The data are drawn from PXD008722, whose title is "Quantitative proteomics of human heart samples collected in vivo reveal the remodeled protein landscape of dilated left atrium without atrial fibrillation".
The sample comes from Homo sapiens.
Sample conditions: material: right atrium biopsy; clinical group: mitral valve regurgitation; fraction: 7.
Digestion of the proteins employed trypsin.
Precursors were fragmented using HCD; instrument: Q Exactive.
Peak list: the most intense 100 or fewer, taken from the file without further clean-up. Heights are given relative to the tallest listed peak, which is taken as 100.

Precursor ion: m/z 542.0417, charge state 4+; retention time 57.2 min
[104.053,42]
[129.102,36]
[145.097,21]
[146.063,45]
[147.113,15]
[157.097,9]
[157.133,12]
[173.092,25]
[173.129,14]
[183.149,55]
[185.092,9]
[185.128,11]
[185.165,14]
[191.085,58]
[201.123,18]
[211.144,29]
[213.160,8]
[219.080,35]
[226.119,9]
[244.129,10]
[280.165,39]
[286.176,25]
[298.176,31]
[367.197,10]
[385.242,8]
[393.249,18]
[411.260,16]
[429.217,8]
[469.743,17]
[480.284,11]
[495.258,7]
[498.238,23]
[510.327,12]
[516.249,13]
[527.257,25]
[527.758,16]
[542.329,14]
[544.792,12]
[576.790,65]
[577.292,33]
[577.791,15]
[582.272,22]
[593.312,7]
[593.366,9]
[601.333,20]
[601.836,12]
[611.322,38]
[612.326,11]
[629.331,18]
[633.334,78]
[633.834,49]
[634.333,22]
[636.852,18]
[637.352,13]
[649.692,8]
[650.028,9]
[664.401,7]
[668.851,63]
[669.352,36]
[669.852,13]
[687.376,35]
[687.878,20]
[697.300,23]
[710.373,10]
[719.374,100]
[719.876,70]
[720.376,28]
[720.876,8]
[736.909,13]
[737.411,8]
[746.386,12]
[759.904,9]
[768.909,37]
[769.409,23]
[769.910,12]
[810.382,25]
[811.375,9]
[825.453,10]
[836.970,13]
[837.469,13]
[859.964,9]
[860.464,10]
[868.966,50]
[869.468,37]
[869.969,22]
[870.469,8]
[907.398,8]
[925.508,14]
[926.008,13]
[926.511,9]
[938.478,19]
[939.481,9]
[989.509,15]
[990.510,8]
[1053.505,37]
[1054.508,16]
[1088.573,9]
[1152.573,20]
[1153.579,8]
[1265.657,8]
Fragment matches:
147.113,y1 +K
582.272,y4 +M[Oxidation]C[Carbamidomethyl]K
697.300,y5 +D
810.382,y6 +I
938.478,y7 +K
469.743,y7++
1053.505,y8 +D
527.257,y8++
1152.573,y9 +V
576.790,y9++
1265.657,y10 +L
633.334,y10++
668.851,y11++ +A
719.374,y12++ +T
768.909,y13++ +V
825.453,y14++ +I
868.966,y15++ +S
925.508,y16++ +L
649.692,y17+++ +P
219.080,b2 +MS
429.217,b4 +PL
516.249,b5 +S
629.331,b6 +I
129.102,y1-H2O
746.386,y6-CH4SO
989.509,y8-CH4SO
495.258,y8-CH4SO++
1088.573,y9-CH4SO
544.792,y9-CH4SO++
636.852,y11-CH4SO++
687.376,y12-CH4SO++
710.373,y12-H2O++
736.909,y13-CH4SO++
759.904,y13-H2O++
836.970,y15-CH4SO++
859.964,y15-H2O++
498.238,b5-H2O
611.322,b6-H2O
191.085,a2
601.333,a6
145.097,internal-TA-CO
157.097,internal-SP-CO
157.133,internal-AL-CO
173.092,internal-TA
173.129,internal-LS-CO
183.149,internal-PL-CO
185.092,internal-SP
185.128,internal-AL
185.165,internal-IV-CO
201.123,internal-LS
211.144,internal-PL
213.160,internal-IV
244.129,internal-DK
280.165,internal-SPL-H2O
286.176,internal-TAL
298.176,internal-SPL
385.242,internal-IVTA
411.260,internal-PLSI
510.327,internal-PLSIV
104.053,imm(M)
527.758,y8++ 13C
577.292,y9++ 13C
577.791,y9++ 13C2
612.326,b6-H2O 13C
633.834,y10++ 13C
634.333,y10++ 13C2
637.352,y11-CH4SO++ 13C
650.028,y17+++ 13C
669.352,y11++ 13C
669.852,y11++ 13C2
687.878,y12-CH4SO++ 13C
719.876,y12++ 13C
720.376,y12++ 13C2
720.876,y12++ 13C3
737.411,y13-CH4SO++ 13C
769.409,y13++ 13C
769.910,y13++ 13C2
837.469,y15-CH4SO++ 13C
860.464,y15-H2O++ 13C
869.468,y15++ 13C
869.969,y15++ 13C2
870.469,y15++ 13C3
926.008,y16++ 13C
926.511,y16++ 13C2
939.481,y7 13C
990.510,y8-CH4SO 13C
1054.508,y8 13C
1153.579,y9 13C
Matches: {"MSPLSIVTALVDKIDM[Oxidation]C[Carbamidomethyl]KK": "near certain"}
Modifications: oxidation on M16 and carbamidomethylation on C17 | Molecular formula: C93H165N23O29S3 | Calculated monoisotopic mass: 2164.1306 Da | Error: +3.3 ppm | Share of listed intensity explained: 93% | Bond coverage: 15 of 18 | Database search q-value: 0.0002 | Source protein: Acyl-coenzyme A thioesterase 9, mitochondrial (ACOT9, Q9Y305) | Protein positions: 139-157 | Protein's organism: Homo sapiens | Order taken from the database: M1-S2, M16-K18